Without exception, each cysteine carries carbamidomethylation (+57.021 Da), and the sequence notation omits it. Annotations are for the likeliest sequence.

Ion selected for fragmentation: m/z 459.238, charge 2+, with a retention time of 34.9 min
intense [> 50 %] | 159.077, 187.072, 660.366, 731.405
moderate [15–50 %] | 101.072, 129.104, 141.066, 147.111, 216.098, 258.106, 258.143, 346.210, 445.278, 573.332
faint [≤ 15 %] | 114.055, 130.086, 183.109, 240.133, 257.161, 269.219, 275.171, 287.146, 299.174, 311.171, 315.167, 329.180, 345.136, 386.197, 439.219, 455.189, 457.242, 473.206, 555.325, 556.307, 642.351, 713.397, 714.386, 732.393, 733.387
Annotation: {"147.111": "y1", "275.171": "y2", "346.210": "y3", "445.278": "y4", "573.332": "y5", "660.366": "y6", "731.405": "y7", "187.072": "b2", "258.106": "b3", "345.136": "b4", "473.206": "b5", "129.104": "y1-H2O", "130.086": "y1-NH3", "257.161": "y2-H2O", "258.143": "y2-NH3", "329.180": "y3-NH3", "556.307": "y5-NH3", "642.351": "y6-H2O", "713.397": "y7-H2O", "714.386": "y7-NH3", "455.189": "b5-H2O", "159.077": "a2", "216.098": "int SQ", "315.167": "int SQV", "101.072": "imm Q"}
Candidate: DAASQVAQK - near certain, 99%
Modifications: none
Bonds covered: 7 of 8
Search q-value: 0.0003
Stretches of unproven order: D1-A2

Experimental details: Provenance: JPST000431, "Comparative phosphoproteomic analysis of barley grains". The protein sample was treated with trypsin for digestion. The peptides were measured on TripleTOF 5600.